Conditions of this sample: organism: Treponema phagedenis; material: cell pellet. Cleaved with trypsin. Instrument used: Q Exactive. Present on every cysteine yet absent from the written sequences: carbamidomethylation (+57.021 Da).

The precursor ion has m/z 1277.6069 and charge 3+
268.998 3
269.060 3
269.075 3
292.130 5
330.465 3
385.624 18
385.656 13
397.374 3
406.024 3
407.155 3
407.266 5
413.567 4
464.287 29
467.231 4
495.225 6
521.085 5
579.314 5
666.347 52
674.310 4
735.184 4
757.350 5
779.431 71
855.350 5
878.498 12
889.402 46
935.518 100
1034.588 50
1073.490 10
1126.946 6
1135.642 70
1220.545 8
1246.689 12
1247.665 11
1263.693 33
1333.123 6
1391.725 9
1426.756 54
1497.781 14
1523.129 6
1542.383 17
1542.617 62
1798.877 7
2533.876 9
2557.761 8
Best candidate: SKENTNTNPSFYSLFNSTDDAAYQTVGVLSDGFLK (99%)
Formula: C169H252N42O60
Theoretical neutral mass: 3829.7959 Da
Error: +0.8 ppm
Share of listed intensity explained: 71%
Bonds covered: 16 of 34
Protein: ATP-dependent zinc metalloprotease FtsH (ftsH, A0A0B7GPU4)
Location: 96-130
Measured neutral mass: 3829.799 Da
Order taken from the database: S1-N6, T7-N8, P9-S10, Y12-T18, D19-A22, F33-K35
Peak annotations: 292.130 = YQ internal, 407.155 = SDGF internal, 407.266 = y3, 464.287 = y4, 495.225 = PSFY internal, 579.314 = y5, 666.347 = y6, 674.310 = b6, 757.350 = b7-H2O, 779.431 = y7, 878.498 = y8, 889.402 = b8, 935.518 = y9, 1034.588 = y10, 1073.490 = b10, 1135.642 = y11, 1220.545 = b11, 1263.693 = y12, 1426.756 = y13, 1798.877 = y17